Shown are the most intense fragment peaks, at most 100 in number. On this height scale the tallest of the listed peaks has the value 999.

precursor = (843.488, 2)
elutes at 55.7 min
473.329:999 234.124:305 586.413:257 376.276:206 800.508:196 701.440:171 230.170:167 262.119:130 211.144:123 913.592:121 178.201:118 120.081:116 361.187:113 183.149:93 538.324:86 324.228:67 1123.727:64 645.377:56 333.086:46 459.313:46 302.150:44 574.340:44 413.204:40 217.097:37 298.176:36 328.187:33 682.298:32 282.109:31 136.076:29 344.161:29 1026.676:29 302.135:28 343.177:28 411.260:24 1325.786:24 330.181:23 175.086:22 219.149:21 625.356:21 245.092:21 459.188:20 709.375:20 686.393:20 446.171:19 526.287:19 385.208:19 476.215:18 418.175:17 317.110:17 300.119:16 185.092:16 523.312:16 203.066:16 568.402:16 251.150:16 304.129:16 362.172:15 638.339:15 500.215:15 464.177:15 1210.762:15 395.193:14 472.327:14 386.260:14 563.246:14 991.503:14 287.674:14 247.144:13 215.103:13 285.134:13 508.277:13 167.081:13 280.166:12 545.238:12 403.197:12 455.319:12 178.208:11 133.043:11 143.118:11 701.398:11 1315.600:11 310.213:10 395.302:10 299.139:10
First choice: NFVDSPIIVDIPK(tmt) (0.99)
Modifications: a TMT 6/10/11-plex tag on K13 | Theoretical neutral mass: 1684.9603 Da | Protein match: Lysosomal acid glucosylceramidase (Gba1, P17439) | Protein positions: 414-426 | Taxon: Mus musculus | Measured neutral mass: 1684.961 Da | Residues the ladder does not order: N1-F2
Peak labels: 120.08 [imm F], 167.08 [internal SP-18], 183.15 [internal PI-28], 185.09 [internal SP], 203.07 [internal DS], 211.14 [internal PI], 215.10 [internal VD], 219.15 [internal FV-28], 230.17 [whole tag], 234.12 [a2], 245.09 [b2-17], 247.14 [internal FV], 262.12 [b2], 280.17 [internal SPI-18], 282.11 [internal DSP-18], 298.18 [internal SPI], 300.12 [internal DSP], 302.14 [internal VDS], 324.23 [internal PII], 328.19 [internal IVD], 343.18 [b3-18], 344.16 [b3-17], 361.19 [b3], 362.17 [internal FVD], 376.28 [y1], 411.26 [internal SPII], 413.20 [internal DSPI], 455.32 [y2-18], 459.19 [b4-17], 473.33 [y2], 476.22 [b4], 538.32 [internal PIIVD], 545.24 [b5-18], 563.25 [b5], 568.40 [y3-18], 586.41 [y3], 701.44 [y4], 800.51 [y5], 913.59 [y6], 1026.68 [y7], 1123.73 [y8], 1210.76 [y9], 1325.79 [y10]

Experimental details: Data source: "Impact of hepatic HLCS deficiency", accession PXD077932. The sample was taken from Mus musculus. Recorded for this sample: run type: fraction series; material: liver; genotype: Hlcs floxed; time: 24 h fasted; tmt mix: eGFP-injected control and iCre-injected Hlcs liver knockout; fraction: 1. Proteolysis was carried out with trypsin. Run on Orbitrap Fusion Lumos, fragmented with HCD.